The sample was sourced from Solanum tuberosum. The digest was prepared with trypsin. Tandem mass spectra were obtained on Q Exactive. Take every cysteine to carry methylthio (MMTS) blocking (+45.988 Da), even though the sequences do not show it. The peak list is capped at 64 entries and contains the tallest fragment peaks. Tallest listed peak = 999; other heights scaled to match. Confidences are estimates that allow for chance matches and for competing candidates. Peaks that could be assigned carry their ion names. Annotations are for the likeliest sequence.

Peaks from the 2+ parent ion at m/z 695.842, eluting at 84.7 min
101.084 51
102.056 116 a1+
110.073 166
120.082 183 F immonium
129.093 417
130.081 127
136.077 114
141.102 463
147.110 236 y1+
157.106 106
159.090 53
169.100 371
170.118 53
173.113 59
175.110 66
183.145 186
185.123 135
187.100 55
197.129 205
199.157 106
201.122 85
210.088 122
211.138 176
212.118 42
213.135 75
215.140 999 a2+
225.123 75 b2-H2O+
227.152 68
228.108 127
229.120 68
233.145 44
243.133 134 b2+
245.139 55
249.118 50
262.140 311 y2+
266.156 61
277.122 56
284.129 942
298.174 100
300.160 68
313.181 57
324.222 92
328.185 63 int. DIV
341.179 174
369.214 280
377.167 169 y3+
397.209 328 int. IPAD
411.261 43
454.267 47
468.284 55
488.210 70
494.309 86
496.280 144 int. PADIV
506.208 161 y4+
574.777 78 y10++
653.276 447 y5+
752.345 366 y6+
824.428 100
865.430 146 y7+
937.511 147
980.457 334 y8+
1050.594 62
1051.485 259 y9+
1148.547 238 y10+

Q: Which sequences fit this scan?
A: EIPADIVFEDDK (99%)